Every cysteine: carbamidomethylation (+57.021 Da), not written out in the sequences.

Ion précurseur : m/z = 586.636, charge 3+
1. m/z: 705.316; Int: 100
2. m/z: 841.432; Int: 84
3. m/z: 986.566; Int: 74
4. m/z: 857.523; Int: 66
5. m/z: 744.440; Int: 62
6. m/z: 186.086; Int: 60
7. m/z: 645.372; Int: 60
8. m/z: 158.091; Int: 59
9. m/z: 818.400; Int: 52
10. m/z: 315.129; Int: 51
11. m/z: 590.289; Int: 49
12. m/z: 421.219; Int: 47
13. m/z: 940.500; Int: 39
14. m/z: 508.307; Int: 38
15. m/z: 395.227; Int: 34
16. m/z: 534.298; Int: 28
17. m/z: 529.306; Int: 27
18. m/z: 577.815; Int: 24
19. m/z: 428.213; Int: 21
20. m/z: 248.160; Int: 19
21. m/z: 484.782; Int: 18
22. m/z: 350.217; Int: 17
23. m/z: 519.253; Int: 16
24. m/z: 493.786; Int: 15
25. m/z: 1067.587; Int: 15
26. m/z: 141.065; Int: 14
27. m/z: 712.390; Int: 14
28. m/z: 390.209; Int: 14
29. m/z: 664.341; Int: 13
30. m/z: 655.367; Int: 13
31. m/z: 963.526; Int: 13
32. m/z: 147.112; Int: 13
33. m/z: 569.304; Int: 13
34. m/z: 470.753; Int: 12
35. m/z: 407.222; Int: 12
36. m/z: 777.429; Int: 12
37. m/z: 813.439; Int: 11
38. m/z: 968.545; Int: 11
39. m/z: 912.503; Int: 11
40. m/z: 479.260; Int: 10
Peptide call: RHTIFGEVIDAESQR, 0.99
PTMs: none; Calculated mass: 1756.8856 Da; Explained intensity: 41%; Species: Mycobacterium tuberculosis; Precursor neutral mass: 1756.886 Da; Stretches of unproven order: R1-F5, S13-R15
Fragment assignments: y1-NH3 (158.091); y3 (390.209); b7++ (421.219); b8++ (470.753); y4 (519.253); y5 (590.289); b5 (655.367); y6 (705.316); b6 (712.390); a7 (813.439); y7 (818.400); b7 (841.432); a8 (912.503); b8 (940.500)
Probably mixed in: NAELVHIFTK (2+), giving y1 (147.112); b2 (186.086); y2 (248.160); b3 (315.129); y3 (395.227); b4 (428.213); y5 (645.372); b6 (664.341); y6 (744.440); b7 (777.429); y7 (857.523); y8 (986.566)

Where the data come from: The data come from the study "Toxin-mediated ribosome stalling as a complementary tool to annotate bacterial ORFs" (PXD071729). Sample source (organism): Mycobacterium tuberculosis H37Rv. Protein digestion was performed with trypsin. The instrument used was Orbitrap Eclipse.